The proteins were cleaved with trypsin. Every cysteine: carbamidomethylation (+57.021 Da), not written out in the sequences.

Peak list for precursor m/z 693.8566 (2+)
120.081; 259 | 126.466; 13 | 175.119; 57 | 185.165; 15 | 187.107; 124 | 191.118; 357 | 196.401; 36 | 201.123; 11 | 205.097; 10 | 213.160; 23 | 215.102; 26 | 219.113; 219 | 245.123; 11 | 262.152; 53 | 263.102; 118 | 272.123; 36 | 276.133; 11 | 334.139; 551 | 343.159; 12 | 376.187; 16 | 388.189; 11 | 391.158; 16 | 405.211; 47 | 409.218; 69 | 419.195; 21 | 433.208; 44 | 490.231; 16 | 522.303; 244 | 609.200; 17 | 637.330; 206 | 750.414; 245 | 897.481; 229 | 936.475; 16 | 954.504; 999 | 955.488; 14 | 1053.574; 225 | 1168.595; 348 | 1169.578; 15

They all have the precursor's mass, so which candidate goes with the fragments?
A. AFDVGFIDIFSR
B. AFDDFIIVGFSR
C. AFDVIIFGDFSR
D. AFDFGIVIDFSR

Choice A (AFDVGFIDIFSR).

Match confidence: 99%
Peak identities: 954.504 (y8); 334.139 (b3); 191.118 (a2); 1168.595 (y10); 120.081 (imm. F); 750.414 (y6); 522.303 (y4); 897.481 (y7); 1053.574 (y9); 219.113 (b2); 637.330 (y5); 187.107 (int. DV-CO); 263.102 (int. FD); 409.218 (y3); 175.119 (y1); 262.152 (y2); 405.211 (a4); 433.208 (b4); 272.123 (int. DVG); 215.102 (int. DV); 419.195 (int. FDVG); 490.231 (b5); 376.187 (int. FID); 245.123 (y2-NH3); 205.097 (int. GF)